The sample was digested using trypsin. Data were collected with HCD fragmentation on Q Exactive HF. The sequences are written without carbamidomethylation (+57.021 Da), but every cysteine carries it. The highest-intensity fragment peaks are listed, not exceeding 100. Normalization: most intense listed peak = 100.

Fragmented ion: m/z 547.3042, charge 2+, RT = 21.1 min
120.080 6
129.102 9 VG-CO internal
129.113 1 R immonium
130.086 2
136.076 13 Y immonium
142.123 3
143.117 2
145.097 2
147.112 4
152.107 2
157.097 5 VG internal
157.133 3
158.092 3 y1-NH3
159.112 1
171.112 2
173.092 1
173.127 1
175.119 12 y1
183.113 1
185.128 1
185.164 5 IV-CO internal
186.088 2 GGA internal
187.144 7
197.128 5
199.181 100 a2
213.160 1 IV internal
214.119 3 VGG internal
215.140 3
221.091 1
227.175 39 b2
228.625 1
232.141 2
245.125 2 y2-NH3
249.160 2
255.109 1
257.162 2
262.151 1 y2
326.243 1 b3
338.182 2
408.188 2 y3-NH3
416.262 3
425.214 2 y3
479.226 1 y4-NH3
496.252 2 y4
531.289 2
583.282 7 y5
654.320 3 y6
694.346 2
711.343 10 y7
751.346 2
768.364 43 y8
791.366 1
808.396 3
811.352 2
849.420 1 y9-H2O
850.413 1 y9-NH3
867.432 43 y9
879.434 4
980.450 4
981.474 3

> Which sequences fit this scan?
LIVGGASAYSR
Confidence: 0.99

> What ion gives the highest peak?
The peak at m/z 199.181 is a2: the first 2 residues (LI), charge 1+, minus CO.

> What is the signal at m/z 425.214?
m/z 425.214 is labelled y3, which refers to the last 3 residues (YSR), charge 1+.